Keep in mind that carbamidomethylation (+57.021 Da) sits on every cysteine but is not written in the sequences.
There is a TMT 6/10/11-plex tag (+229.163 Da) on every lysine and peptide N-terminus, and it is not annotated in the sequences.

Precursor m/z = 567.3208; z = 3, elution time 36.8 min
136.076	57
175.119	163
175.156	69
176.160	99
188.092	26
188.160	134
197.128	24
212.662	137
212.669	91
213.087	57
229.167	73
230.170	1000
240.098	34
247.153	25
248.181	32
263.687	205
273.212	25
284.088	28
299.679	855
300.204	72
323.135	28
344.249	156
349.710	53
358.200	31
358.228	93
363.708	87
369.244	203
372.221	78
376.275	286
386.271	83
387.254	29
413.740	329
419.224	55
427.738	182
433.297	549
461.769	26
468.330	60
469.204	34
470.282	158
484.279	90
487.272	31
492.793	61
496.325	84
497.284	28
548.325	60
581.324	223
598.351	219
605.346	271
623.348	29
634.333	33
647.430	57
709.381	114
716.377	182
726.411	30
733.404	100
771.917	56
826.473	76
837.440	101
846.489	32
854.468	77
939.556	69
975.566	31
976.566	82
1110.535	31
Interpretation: RPDQQLQGDGK
Certainty: confident
Other possibilities: nothing close
Elemental formula: C66[13C]8H124N20[15N]2O23; Bonds covered: 9 of 10; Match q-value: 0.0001; Source protein: SERPINE1 mRNA-binding protein 1 (Serbp1, Q9CY58); Protein positions: 112-122; Protein's organism: Mus musculus
Annotated peaks: internal PD at 213.087, cleaved tag at 230.170, b3 2+ at 299.679, y5-H2O 2+ at 358.200, b4 2+ at 363.708, y1 at 376.275, b1 at 386.271, b5-NH3 2+ at 419.224, b5 2+ at 427.738, y2 at 433.297, internal PDQQ at 469.204, b6 2+ at 484.279, y3 at 548.325, b3-NH3 at 581.324, b3 at 598.351, y4 at 605.346, b9 2+ at 634.333, b4-NH3 at 709.381, y5-NH3 at 716.377, b4 at 726.411, y5 at 733.404, a5 at 826.473, b5-NH3 at 837.440, y6 at 846.489, b5 at 854.468

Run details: Sample source (organism): Mus musculus. Experimental condition: material: liver. enzyme=trypsin. Instrument of acquisition: Q Exactive HF.